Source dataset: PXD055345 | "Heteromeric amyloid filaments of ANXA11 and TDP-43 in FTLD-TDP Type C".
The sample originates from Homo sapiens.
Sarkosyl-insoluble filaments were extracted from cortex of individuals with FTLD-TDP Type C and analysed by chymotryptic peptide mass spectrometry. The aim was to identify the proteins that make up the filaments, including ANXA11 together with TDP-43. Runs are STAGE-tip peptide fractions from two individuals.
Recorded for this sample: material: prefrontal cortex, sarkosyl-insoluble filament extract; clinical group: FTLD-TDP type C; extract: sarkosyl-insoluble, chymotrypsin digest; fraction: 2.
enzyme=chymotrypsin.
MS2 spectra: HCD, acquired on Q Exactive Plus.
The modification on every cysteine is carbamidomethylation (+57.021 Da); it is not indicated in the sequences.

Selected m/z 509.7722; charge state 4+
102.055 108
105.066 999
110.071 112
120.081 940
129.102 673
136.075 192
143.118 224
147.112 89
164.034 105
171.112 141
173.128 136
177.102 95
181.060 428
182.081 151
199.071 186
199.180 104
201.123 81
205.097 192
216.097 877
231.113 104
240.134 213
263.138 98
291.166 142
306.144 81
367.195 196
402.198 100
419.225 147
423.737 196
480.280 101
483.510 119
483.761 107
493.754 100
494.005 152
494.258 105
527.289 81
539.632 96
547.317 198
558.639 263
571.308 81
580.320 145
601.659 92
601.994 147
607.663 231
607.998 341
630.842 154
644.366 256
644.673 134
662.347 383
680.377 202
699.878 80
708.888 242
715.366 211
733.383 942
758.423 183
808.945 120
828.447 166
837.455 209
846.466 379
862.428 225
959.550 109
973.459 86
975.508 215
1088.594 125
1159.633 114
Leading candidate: SQFGTVEKAEIIADKQSGK
How sure: very strong, 99%
Mods: none
Explained intensity: 65%
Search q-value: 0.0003
Source protein: Heterogeneous nuclear ribonucleoprotein A0 (HNRNPA0, Q13151)
Protein positions: 119-137
Taxon: Homo sapiens
Neutral mass: 2035.060 Da
Peptide ends: one end was not made by the enzyme
Interpreted peaks: y1 +K 147.112, y3 +SG 291.166, y4 +Q 419.225, y5 +K 547.317, y6 +D 662.347, y7 +A 733.383, y7++ 367.195, y8 +I 846.466, y8++ 423.737, y9 +I 959.550, y9++ 480.280, y10 +E 1088.594, y11 +A 1159.633, y11++ 580.320, y12++ +K 644.366, y13++ +E 708.888, y14++ +V 758.423, y15++ +T 808.945, y15+++ 539.632, y16++ +G 837.455, y16+++ 558.639, y17+++ +F 607.663, b2 +SQ 216.097, y1-H2O 129.102, y4-NH3 402.198, y7-H2O 715.366, y11-H2O++ 571.308, y13-H2O++ 699.878, b2-NH3 199.071, internal TV-CO 173.128, internal FG-CO 177.102, internal TV 201.123, internal FG 205.097, internal FGT 306.144, imm E 102.055, imm F 120.081, y17+++ 13C 607.998